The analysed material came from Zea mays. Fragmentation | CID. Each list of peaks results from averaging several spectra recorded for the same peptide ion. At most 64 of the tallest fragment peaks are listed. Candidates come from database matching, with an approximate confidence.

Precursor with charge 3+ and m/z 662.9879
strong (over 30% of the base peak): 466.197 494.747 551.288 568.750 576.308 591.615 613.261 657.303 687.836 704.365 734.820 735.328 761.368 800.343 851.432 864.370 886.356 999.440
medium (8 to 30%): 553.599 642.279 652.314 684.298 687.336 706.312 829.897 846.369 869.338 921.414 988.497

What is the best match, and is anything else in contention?
DVNHFASDIHFQGMQLK, 99%

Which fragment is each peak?
y5 576.308, y6 704.365, y7 851.432, y8 988.497, y8^2+ 494.747, y9^2+ 551.288, y11^2+ 652.314, y12^2+ 687.836, y13^2+ 761.368, y14^2+ 829.897, y14^3+ 553.599, y15^3+ 591.615, b4 466.197, b5 613.261, b6 684.298, b8 886.356, b9 999.440, b10^2+ 568.750, b11^2+ 642.279, b12^2+ 706.312, b13^2+ 734.820, b14^2+ 800.343, b15^2+ 864.370, y6-17 687.336, b8-17 869.338, parent-17^3+ 657.303, b13^2+ iso1 735.328